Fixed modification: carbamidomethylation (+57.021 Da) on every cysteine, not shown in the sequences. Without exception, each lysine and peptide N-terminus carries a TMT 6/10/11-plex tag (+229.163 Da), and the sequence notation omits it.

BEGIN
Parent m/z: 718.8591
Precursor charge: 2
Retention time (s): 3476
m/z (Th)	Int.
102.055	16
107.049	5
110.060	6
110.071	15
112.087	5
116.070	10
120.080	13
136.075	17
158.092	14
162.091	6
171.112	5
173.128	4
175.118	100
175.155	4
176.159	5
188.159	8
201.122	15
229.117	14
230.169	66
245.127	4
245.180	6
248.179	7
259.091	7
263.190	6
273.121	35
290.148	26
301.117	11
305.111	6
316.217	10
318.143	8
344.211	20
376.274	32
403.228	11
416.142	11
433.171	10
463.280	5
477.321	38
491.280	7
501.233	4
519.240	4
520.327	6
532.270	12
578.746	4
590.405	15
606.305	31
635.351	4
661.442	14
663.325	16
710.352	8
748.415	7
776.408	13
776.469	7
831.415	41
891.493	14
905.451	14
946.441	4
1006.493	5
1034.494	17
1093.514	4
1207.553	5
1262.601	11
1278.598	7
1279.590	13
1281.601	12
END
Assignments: 175.118 (y1) | 230.169 (whole tag) | 831.415 (y7) | 273.121 (y2-NH3) | 606.305 (b3) | 290.148 (y2) | 344.211 (b1) | 1034.494 (b7) | 663.325 (b4) | 102.055 (imm(E)) | 201.122 (internal-ID-CO) | 905.451 (b6) | 158.092 (y1-NH3) | 229.117 (internal-ID) | 120.080 (imm(F)) | 776.408 (b5) | 532.270 (y4) | 1262.601 (b9) | 403.228 (y3) | 316.217 (a1) | 710.352 (precursor-NH3++) | 259.091 (internal-EE) | 748.415 (a5) | 491.280 (b2) | 112.087 (imm(R-NH3)) | 463.280 (a2) | 171.112 (internal-GL) | 1006.493 (a7) | 1093.514 (y9) | 946.441 (y8)
Sequence: NFDGLEEIDR
Estimated confidence: very strong
Other possibilities: none
Mods: only the fixed ones | Molecular formula: C59[13C]4H98N15[15N]O22 | Share of listed intensity explained: 63% | Cleavages seen: 9 of 9 | Source protein: Nuclear receptor coactivator 2 (Ncoa2, Q61026) | Residues: 1089-1098 | Residues whose order the peaks leave open: none

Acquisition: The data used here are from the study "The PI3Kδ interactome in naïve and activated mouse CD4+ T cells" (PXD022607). Taxonomy: Mus musculus. Experimental condition: material: CD4+ T cell blasts; extract: streptavidin affinity purification; mixed: p110δ-AviTag vs control pull-down, unstimulated vs TCR-stimulated. Digested with trypsin. For these measurements the instrument was Q Exactive Plus and fragmentation was done by HCD.